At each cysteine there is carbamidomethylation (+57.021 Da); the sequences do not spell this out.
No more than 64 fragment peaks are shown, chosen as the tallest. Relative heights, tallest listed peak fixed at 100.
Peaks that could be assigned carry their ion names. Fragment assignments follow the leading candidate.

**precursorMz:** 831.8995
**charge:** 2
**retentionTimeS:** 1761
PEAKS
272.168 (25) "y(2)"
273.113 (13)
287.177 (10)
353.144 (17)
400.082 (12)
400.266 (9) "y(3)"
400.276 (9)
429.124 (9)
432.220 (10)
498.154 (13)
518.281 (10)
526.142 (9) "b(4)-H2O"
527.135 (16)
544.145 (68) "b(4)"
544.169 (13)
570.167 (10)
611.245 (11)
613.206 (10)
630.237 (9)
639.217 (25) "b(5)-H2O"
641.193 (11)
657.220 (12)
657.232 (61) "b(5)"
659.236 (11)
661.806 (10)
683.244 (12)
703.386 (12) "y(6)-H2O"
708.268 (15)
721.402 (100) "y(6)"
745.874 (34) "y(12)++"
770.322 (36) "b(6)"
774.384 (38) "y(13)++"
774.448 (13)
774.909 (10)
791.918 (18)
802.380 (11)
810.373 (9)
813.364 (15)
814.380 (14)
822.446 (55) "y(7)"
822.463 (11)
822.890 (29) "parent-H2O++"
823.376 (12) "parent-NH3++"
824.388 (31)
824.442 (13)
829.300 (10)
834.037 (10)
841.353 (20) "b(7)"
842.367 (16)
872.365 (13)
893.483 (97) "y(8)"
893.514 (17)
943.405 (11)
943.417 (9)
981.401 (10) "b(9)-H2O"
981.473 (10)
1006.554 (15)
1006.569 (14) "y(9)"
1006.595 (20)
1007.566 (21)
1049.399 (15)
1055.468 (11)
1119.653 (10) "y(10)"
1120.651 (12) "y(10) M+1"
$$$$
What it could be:
* DGQY[Phospho]ILATGTYKPR, 0.99
Chemical formula: C71H112N19O25P
Monoisotopic mass: 1661.7814 Da
Mass error: +1.8 ppm
Backbone bonds with an ion: 9 of 13
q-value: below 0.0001
Organism: Homo sapiens
Precursor neutral mass: 1661.784 Da
Residues whose order the peaks leave open: Q3-Y4, G9-Y11, P13-R14

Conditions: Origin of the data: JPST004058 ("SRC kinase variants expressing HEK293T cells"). The sample was prepared from Homo sapiens. The digesting enzyme was trypsin.